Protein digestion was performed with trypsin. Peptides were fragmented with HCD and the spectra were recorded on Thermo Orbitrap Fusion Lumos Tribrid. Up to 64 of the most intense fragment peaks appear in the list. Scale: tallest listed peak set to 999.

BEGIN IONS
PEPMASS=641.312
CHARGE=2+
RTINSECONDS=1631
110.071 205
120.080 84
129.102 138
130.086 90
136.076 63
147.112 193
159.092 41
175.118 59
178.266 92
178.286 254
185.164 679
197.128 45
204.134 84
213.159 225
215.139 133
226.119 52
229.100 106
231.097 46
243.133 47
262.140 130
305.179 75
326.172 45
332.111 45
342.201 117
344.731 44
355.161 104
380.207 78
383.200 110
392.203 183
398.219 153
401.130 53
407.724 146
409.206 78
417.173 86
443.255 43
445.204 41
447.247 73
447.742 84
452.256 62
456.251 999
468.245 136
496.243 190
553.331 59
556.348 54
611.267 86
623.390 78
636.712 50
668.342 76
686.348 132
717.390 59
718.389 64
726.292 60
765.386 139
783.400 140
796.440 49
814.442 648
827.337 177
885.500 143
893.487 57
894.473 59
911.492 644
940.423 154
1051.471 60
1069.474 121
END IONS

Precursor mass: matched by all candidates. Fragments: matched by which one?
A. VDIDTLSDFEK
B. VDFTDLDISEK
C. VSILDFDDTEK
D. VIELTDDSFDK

Chosen: D (VIELTDDSFDK). Match counts for b and y ions: 1 for A, 1 for B, 1 for C and 11 for D.

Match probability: 99%
Peaks accounted for: {"immonium F": 120.080, "y1-H2O": 129.102, "y1-NH3": 130.086, "y1": 147.112, "a2": 185.164, "b2": 213.159, "y2": 262.140, "b3": 342.201, "y3": 409.206, "y4": 496.243, "y5": 611.267, "y6": 726.292, "y7": 827.337, "y8": 940.423, "y9": 1069.474}